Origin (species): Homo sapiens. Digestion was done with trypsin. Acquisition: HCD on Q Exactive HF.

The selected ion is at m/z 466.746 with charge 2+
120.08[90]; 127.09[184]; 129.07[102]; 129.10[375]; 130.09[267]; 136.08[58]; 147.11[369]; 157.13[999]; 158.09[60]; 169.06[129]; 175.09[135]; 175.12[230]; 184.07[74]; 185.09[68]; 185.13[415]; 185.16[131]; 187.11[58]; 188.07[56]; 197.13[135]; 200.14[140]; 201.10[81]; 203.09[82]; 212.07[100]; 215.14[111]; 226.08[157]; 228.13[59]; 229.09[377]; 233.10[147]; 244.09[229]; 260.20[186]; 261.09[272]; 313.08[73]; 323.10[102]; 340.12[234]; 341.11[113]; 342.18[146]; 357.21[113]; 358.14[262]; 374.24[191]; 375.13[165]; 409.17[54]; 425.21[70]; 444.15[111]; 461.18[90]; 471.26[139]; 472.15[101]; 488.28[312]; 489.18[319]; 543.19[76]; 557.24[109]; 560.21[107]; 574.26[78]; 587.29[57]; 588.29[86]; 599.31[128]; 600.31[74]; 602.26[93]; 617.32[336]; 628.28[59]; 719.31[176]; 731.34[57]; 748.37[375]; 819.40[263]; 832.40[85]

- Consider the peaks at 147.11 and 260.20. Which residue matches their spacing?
  The peaks are 113.09 apart, matching leucine or isoleucine (L/I) with residue mass 113.08.

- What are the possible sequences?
  LAMENNIK
Certainty: 99%

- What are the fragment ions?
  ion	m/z
y1	147.11
y2	260.20
y3	374.24
y4	488.28
y5	617.32
y6	748.37
y7	819.40
b2	185.13
y1-H2O	129.10
y1-NH3	130.09
y3-NH3	357.21
y5-H2O	599.31
y6-NH3	731.34
a2	157.13
int ENN-H2O	340.12
int NNI	342.18
int ENN	358.14
int MEN	375.13
int MENN	489.18

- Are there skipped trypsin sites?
  No site was missed.

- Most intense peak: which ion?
  At m/z 157.13 the ion is a2, which denotes the first 2 residues (LA), charge 1+, minus CO.

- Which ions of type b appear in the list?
  b2.